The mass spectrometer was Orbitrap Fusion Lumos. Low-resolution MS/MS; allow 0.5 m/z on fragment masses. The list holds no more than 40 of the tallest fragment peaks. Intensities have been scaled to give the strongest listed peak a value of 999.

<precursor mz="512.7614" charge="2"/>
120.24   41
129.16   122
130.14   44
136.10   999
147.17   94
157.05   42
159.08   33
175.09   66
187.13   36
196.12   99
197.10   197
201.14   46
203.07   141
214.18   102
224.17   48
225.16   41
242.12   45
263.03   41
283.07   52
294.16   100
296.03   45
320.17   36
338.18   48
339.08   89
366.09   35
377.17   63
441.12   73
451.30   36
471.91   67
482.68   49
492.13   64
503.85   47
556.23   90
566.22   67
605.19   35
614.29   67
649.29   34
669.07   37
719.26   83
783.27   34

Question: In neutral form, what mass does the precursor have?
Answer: 1023.508 Da, from (m/z − 1.00728) × 2.

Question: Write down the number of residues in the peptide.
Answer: Residues: 8.

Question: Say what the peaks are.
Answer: {"y1-H2O": 129.16, "a2": 214.18, "y2": 294.16, "y1": 147.17, "y4": 556.23, "b3-NH3": 339.08, "y3": 441.12, "b5-H2O": 566.22, "b2-H2O": 224.17, "b3-H2O": 338.18, "parent-H2O 2+": 503.85, "b2": 242.12, "imm. F": 120.24, "b4-H2O": 451.30, "y6": 783.27}

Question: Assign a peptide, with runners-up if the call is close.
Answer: QLNLDM[Oxidation]FK (very strong)

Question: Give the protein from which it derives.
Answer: Clavesin-1 (Clvs1, Q9D4C9), residues 102 to 109.

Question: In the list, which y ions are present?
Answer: y1, y2, y3, y4 and y6.